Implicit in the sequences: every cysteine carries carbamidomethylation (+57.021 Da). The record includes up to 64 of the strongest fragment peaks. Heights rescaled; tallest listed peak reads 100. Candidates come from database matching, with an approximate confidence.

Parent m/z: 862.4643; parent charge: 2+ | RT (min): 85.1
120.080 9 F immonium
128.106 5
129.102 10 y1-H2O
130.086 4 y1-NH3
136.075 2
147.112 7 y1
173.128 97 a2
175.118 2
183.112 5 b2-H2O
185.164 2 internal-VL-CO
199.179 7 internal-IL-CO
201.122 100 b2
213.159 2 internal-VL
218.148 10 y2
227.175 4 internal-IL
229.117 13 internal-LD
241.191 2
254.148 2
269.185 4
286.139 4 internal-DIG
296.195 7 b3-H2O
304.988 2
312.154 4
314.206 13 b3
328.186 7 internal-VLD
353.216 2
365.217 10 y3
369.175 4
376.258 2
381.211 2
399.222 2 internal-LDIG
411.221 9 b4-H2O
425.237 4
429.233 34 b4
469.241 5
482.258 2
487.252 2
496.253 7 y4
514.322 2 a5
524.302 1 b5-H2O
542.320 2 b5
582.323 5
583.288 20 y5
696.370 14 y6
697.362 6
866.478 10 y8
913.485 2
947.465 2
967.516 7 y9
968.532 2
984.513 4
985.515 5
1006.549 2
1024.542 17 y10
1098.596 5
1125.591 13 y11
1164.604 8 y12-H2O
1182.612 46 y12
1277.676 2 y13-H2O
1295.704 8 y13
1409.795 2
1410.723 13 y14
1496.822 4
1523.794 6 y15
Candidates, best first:
#1 TVLDIGTGTGILSMFAK | secure
Mods: none | Elemental formula: C77H130N18O24S | Theoretical neutral mass: 1722.9226 Da | Error: -5.0 ppm | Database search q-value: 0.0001 | Species: Mus musculus | Residues the ladder does not order: T1-V2, G10-I11

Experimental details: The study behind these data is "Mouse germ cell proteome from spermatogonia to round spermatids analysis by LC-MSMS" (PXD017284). Biological source: Mus musculus. Recorded for this sample: material: male germ cells; fraction: fraction 5. Proteins were digested with trypsin. The peptide ions were fragmented by HCD; the mass spectrometer was Q Exactive HF.